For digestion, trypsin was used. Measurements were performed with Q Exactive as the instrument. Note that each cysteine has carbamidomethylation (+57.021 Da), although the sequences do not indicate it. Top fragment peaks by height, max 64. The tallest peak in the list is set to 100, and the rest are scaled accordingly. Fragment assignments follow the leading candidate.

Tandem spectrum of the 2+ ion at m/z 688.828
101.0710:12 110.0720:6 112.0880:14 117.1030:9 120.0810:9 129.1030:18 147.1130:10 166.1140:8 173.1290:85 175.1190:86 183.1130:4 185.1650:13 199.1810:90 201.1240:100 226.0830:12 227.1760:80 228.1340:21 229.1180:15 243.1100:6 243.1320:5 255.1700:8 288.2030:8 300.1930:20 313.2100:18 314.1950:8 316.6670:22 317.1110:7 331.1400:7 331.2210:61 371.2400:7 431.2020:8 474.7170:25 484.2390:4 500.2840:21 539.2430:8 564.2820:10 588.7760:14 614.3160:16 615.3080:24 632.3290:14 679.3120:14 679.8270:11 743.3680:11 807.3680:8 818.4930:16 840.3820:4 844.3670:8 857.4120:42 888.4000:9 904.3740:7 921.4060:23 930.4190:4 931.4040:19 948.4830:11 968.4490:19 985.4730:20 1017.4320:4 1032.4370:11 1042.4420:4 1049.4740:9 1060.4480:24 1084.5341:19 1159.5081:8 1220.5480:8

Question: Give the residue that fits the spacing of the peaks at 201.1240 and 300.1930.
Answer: Difference 99.0690, in line with valine (V) (residue mass 99.0684).

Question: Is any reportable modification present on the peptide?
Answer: No, none to report.

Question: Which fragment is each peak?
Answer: 175.1190 -> y(1) +R | 331.2210 -> y(2) +R | 632.3290 -> y(4) +WD | 431.2020 -> y(7)++ +GGD | 474.7170 -> y(8)++ +S | 539.2430 -> y(9)++ +E | 588.7760 -> y(10)++ +V | 201.1240 -> b(2) +SL | 300.1930 -> b(3) +V | 313.2100 -> y(2)-H2O | 314.1950 -> y(2)-NH3 | 614.3160 -> y(4)-H2O | 615.3080 -> y(4)-NH3 | 844.3670 -> y(7)-NH3 | 930.4190 -> y(8)-H2O | 1060.4480 -> y(9)-NH3 | 1159.5081 -> y(10)-NH3 | 183.1130 -> b(2)-H2O | 173.1290 -> a(2) | 679.8270 -> parent-H2O++ | 229.1180 -> int VE | 317.1110 -> int SGGD | 112.0880 -> R-NH3 immonium

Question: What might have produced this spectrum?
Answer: SLVESGGDWDRR (confidence 99%)

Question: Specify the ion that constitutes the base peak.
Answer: m/z 201.1240, ion b(2), the first 2 residues (SL), charge 1+.